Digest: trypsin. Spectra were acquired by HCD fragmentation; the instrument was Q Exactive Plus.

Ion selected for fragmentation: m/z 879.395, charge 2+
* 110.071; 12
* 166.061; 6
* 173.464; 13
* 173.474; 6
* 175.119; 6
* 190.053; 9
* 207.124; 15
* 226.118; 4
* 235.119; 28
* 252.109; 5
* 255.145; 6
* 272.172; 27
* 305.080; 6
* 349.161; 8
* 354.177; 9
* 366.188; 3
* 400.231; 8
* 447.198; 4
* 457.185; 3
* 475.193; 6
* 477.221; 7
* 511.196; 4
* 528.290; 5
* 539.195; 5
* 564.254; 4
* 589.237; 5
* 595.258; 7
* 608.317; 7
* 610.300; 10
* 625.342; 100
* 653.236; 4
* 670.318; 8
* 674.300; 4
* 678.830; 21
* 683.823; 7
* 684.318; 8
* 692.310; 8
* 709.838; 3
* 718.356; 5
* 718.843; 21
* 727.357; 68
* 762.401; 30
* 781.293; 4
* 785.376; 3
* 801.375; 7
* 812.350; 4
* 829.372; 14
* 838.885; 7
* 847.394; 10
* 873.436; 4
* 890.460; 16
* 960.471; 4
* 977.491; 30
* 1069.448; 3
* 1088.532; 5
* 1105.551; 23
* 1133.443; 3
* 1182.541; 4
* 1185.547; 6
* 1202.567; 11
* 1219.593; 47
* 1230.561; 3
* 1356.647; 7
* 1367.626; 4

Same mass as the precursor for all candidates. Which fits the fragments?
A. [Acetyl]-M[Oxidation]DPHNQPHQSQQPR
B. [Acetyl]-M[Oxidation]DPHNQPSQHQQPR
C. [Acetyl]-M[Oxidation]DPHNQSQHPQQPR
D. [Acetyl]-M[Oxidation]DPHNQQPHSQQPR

[Acetyl]-M[Oxidation]DPHNQSQHPQQPR, option C. Per candidate, the matched b and y ions number 16 for A, 16 for B, 20 for C and 16 for D.

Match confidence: 99%
Peak assignments: 110.071 is Imm-H, 175.119 is y1, 190.053 is b1, 207.124 is internal-PH-CO, 226.118 is internal-PQ, 235.119 is internal-PH, 252.109 is internal-HN, 255.145 is y2-NH3, 272.172 is y2, 305.080 is b2, 349.161 is internal-PHN, 354.177 is internal-PQQ, 400.231 is y3, 475.193 is b4-CH4SO, 477.221 is internal-PHNQ, 511.196 is a4, 528.290 is y4, 539.195 is b4, 564.254 is internal-PHNQS, 589.237 is b5-CH4SO, 608.317 is y5-NH3, 610.300 is y10^2, 625.342 is y5, 653.236 is b5, 670.318 is y11-NH3^2, 678.830 is y11^2, 692.310 is internal-PHNQSQ, 718.356 is y12-H2O^2, 718.843 is y12-NH3^2, 727.357 is y12^2, 762.401 is y6, 781.293 is b6, 847.394 is p-CH4SO^2, 873.436 is y7-NH3, 890.460 is y7, 960.471 is y8-NH3, 977.491 is y8, 1069.448 is b9-CH4SO, 1088.532 is y9-NH3, 1105.551 is y9, 1133.443 is b9, 1202.567 is y10-NH3, 1219.593 is y10, 1356.647 is y11